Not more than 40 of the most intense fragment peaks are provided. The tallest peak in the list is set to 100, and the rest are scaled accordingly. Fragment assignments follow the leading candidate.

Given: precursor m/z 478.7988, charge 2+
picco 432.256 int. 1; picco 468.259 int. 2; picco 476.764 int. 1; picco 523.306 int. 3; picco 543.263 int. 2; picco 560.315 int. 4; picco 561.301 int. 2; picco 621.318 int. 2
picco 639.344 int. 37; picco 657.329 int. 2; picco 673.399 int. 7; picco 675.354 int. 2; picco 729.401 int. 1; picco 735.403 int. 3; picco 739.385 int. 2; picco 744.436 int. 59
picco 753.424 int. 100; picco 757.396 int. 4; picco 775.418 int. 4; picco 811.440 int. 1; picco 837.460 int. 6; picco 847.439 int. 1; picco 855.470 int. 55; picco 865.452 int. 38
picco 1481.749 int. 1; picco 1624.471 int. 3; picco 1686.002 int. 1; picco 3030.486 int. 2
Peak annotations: y4 = 432.256, y5 = 560.315, y6 = 673.399, y7 = 744.436
First choice: LVALQGSIR
ID confidence: firm
Close rivals: none in contention
Mods: none
Molecular formula: C42H77N13O12
Backbone bonds with an ion: 4 of 8
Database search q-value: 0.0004
From protein: Single-stranded DNA-binding protein (ssb1, Q181R6)
Position in protein: 70-78
Order taken from the database: L1-V2, G6-R9

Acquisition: The specimen is from Clostridioides difficile 630. The study compares the proteomes of Peptoclostridium difficile vegetative cells and spores. 15N-labelled vegetative cells are mixed with unlabelled spores for relative quantification of proteins shared or specific to each cell form. Experimental condition: strain: 630; method: 15N metabolic labelling; ZIC-HILIC fractionation; nanoLC FT-ICR MS/MS. Cleavage enzyme: trypsin.